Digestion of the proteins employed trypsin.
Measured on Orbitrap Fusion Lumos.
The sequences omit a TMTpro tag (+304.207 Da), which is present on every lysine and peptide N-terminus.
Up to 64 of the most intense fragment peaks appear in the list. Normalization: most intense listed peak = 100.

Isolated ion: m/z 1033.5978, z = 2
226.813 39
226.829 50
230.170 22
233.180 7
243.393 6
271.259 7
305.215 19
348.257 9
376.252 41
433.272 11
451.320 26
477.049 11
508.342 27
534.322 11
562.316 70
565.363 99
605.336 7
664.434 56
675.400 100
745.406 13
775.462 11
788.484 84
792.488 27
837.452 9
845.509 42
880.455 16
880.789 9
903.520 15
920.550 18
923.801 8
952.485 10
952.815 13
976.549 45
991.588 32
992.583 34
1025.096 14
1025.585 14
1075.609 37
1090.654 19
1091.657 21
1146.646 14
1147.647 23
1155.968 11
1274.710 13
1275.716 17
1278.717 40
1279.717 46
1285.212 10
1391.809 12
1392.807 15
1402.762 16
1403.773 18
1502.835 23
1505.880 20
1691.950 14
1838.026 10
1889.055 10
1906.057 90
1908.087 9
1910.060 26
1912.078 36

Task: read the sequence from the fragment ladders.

Precursor neutral mass is 2065.181 Da (m/z 1033.5978, charge state 2+).

Take water plus a proton (19.018) as the start and read the y series from the C-terminus:
y1 451.320: +432.302 = K(+304.21)
y2 508.342: +57.022 = G
y3 565.363: +57.021 = G
y4 664.434: +99.071 = V
y5 792.488: +128.054 = Q
y6 920.550: +128.062 = Q
y7 991.588: +71.038 = A
y8 1090.654: +99.066 = V
y10 1278.717: +188.063 = perhaps G + M, or S + T (order unknown)
y11 1391.809: +113.092 = L/I
From: last y ion; to: whole peptide (MH+); difference: 674.38 = a gap, left open

From the N-terminus, the b series, with one proton (1.007) as its origin:
b1 376.252: +375.245 = A with the terminal +304.21
b2 433.272: +57.020 = G
b3 562.316: +129.044 = E
b4 675.400: +113.084 = L/I
b5 788.484: +113.084 = L/I
b6 845.509: +57.025 = G
b7 976.549: +131.040 = M
b8 1075.609: +99.060 = V
b9 1146.646: +71.037 = A
b10 1274.710: +128.064 = Q
b11 1402.762: +128.052 = Q

Peptide: AGELIGMVAQQVGGK | calculated mass: 2065.185 Da. The ladders do not distinguish L from I.

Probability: 99%
Assignments: {"cleaved tag": 305.215, "a1": 348.257, "b1": 376.252, "b2": 433.272, "y1": 451.320, "y2": 508.342, "a3": 534.322, "b3": 562.316, "y3": 565.363, "y4": 664.434, "b4": 675.400, "y5-NH3": 775.462, "b5": 788.484, "y5": 792.488, "b6": 845.509, "y6-NH3": 903.520, "y6": 920.550, "b7": 976.549, "y7": 991.588, "y7 13C": 992.583, "precursor-NH3++": 1025.096, "b8": 1075.609, "y8": 1090.654, "y8 13C": 1091.657, "b9": 1146.646, "b10": 1274.710, "b10 13C": 1275.716, "y10": 1278.717, "y10 13C": 1279.717, "y11": 1391.809, "y11 13C": 1392.807, "b11": 1402.762, "b11 13C": 1403.773}